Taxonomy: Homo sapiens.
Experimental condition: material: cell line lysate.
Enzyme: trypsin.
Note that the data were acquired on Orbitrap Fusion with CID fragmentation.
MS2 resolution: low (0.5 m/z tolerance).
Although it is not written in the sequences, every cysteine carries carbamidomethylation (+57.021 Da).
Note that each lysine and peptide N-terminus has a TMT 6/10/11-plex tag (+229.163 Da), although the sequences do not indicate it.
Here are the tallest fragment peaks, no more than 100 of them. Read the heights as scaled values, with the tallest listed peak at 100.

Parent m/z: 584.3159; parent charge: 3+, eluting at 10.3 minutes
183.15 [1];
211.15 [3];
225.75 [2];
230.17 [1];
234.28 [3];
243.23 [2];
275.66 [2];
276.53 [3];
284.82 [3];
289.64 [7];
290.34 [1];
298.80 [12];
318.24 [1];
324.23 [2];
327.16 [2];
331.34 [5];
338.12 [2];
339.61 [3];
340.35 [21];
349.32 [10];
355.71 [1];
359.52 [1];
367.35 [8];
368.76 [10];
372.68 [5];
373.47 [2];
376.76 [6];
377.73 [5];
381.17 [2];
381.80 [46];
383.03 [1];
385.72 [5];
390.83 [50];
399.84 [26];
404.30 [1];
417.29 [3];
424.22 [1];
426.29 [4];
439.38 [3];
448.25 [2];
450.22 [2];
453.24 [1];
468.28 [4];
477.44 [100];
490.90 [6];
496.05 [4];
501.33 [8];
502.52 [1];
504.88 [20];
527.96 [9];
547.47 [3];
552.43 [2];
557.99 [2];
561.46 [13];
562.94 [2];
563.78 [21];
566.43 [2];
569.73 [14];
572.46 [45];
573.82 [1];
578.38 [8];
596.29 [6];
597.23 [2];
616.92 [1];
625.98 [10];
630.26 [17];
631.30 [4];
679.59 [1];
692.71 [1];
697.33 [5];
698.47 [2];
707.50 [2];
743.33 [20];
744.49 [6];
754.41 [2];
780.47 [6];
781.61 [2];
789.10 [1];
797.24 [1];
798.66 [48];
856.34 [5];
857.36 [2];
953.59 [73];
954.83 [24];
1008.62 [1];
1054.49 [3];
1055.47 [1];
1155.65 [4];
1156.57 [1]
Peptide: HTQTTPLIEYYR
Confidence: very strong
Theoretical neutral mass: 1749.9253 Da
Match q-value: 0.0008
Source protein: Adenylate kinase 2, mitochondrial (AK2, P54819)
Position in protein: 191-202
Organism: Homo sapiens
Precursor neutral mass: 1749.926 Da
Termini: one end was not made by the enzyme
Assignments: 298.80 is b3^2+, 338.12 is y2, 340.35 is b4-18^2+, 349.32 is b4^2+, 367.35 is b1, 399.84 is b5^2+, 477.44 is y7^2+, 501.33 is y3, 502.52 is y3 isotope, 504.88 is b7^2+, 527.96 is y8^2+, 561.46 is b8^2+, 569.73 is y9-18^2+ or y9-17^2+, 578.38 is y9^2+ or b3-18, 596.29 is b3, 597.23 is b3 isotope, 625.98 is b9^2+, 630.26 is y4, 631.30 is y4 isotope, 697.33 is b4, 698.47 is b4 isotope, 707.50 is b10^2+, 743.33 is y5, 744.49 is y5 isotope, 798.66 is b5, 856.34 is y6, 857.36 is y6 isotope, 953.59 is y7, 1054.49 is y8, 1055.47 is y8 isotope, 1155.65 is y9, 1156.57 is y9 isotope